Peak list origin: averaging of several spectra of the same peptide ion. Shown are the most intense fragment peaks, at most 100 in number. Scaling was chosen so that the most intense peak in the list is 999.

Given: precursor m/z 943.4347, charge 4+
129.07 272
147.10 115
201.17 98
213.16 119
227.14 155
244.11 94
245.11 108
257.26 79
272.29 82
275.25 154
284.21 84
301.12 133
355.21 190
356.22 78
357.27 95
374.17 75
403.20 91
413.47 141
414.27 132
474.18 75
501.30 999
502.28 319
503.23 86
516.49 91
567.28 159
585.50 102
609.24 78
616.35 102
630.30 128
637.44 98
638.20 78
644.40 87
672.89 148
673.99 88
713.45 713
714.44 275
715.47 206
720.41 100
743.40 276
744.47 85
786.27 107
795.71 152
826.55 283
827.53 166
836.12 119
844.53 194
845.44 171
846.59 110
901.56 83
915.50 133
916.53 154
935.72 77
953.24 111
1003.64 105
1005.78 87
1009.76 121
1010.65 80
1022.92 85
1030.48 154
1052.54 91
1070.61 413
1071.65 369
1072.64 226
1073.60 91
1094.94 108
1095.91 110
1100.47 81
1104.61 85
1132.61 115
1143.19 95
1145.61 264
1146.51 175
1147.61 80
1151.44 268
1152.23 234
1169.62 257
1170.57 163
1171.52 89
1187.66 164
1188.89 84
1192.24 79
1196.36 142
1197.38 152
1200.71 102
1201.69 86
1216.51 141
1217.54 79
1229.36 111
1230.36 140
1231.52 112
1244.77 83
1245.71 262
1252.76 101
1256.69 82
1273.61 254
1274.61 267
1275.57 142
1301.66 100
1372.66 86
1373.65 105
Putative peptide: KGDEAELTADDAGVGTGSFKEES(ph)NLVEDLPDPEKK (prob. 60%); alternatively KGDEAELTADDAGVGTGS(ph)FKEESNLVEDLPDPEKK (prob. 35%); alternatively KGDEAELTADDAGVGT(ph)GSFKEESNLVEDLPDPEKK (prob. 5%)
Explained peaks for the leading candidate: 147.10 (y1), 275.25 (y2), 616.35 (y5), 713.45 (y6), 357.27 (y6++), 826.55 (y7), 1070.61 (y9), 1169.62 (y10), 585.50 (y10++), 301.12 (b3), 630.30 (b6), 743.40 (b7), 844.53 (b8), 915.50 (b9), 1030.48 (b10), 1145.61 (b11), 1216.51 (b12), 609.24 (b12++), 1273.61 (b13), 637.44 (b13++), 1372.66 (b14), 1104.61 (b22++), 1301.66 (b25++), 257.26 (y2-H2O), 1229.36 (y23-H3PO4++), 284.21 (b3-NH3), 1252.76 (b25-H3PO4++), 501.30 (b5 or y4), 1052.54 (y9-H2O or b30+++), 714.44 (y6 iso1), 744.47 (b7 iso1), 827.53 (y7 iso1), 1146.51 (b11 iso1), 1170.57 (y10 iso1), 1217.54 (b12 iso1)

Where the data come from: The sample was prepared from Zea mays. Dissociation method: HCD. Expect fragment mass errors of up to 0.5 m/z.